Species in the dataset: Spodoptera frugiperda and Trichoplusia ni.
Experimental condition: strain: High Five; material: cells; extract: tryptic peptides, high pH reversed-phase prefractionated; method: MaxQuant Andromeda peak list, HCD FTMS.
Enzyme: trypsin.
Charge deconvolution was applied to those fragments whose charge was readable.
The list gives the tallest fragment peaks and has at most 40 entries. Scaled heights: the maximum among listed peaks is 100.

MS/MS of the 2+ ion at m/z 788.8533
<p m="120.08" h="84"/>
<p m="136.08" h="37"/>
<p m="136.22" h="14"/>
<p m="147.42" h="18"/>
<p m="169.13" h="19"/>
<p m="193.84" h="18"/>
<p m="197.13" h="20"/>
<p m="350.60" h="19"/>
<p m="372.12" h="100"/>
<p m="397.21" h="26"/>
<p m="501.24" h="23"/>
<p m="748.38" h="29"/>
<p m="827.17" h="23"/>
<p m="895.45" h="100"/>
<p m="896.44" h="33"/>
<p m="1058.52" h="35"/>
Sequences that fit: {"(pyro)-QMEFYFSDANLTK": 0.90}
Chemical formula: C72H101N15O23S | Theoretical neutral mass: 1575.6915 Da | Matched intensity: 64% | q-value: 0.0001 | Order not fixed by the main ion series: Q1-E3, S7-K13
Labelled peaks: 372.12 b3; 895.45 y8; 120.08 imm. F; 136.08 imm. Y; 1058.52 y9; 748.38 y7